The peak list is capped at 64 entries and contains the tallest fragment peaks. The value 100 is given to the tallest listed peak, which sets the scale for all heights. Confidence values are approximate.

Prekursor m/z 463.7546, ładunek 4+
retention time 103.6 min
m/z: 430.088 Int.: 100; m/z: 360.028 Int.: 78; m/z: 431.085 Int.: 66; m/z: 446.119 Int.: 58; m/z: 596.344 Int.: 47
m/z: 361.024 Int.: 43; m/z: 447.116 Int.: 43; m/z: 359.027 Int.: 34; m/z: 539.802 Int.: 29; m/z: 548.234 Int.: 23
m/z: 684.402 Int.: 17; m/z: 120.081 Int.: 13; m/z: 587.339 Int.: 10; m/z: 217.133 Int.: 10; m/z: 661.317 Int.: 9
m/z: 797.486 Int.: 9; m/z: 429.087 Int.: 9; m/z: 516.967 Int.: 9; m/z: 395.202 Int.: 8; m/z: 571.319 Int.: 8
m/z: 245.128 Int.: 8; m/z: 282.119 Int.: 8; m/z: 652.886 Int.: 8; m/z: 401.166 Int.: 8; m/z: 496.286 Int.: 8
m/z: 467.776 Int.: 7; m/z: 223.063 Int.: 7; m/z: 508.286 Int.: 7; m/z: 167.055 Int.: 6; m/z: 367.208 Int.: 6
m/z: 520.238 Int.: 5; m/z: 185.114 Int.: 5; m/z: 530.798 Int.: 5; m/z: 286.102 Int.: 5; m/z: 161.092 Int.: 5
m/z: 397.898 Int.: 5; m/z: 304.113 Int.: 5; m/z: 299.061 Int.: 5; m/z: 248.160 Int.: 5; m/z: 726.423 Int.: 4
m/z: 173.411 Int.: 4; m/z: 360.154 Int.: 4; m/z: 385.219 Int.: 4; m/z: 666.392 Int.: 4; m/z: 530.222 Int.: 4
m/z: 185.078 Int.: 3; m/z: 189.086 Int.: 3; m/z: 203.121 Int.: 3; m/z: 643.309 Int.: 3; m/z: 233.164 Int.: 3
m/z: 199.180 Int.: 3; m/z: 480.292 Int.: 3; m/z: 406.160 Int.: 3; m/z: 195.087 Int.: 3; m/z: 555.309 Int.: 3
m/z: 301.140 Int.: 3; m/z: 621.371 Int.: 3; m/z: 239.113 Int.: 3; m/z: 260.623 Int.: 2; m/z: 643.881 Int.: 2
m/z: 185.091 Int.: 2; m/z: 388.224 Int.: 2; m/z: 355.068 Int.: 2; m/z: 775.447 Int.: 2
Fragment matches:
y2 248.160
y3 385.219
y5 571.319
y6 684.402
y7 797.486
y8(2+) 467.776
y9(2+) 496.286
y10(2+) 539.802
y11(2+) 596.344
y11(3+) 397.898
y12(2+) 652.886
y13(2+) 726.423
y14(3+) 516.967
y15(3+) 555.309
b2 189.086
b3 304.113
b4 401.166
b5 548.234
b6 661.317
y3-18 367.208
y6-18 666.392
y10-18(2+) 530.798
y11-18(2+) 587.339
y12-18(2+) 643.881
b3-18 286.102
b5-18 530.222
b6-18 643.309
a2 161.092
a5 520.238
internal-SGH 282.119
internal-DPF 360.154
internal-LSGH 395.202
Imm-F 120.081
Peptide call: TSDPFILSGHILSVHTK
Match confidence: 99%
Chemical formula: C84H134N22O25
Matched intensity: 36%
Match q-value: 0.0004

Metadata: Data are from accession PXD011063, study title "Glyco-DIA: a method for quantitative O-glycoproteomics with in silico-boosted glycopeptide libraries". Organism: Homo sapiens. Method development for quantitative O-glycoproteomics using data-independent acquisition with a spectral library of core1 O-glycopeptides built from cell lines and human serum. Proteolytic enzyme: trypsin. Instrument: Orbitrap Fusion (fragmentation by HCD).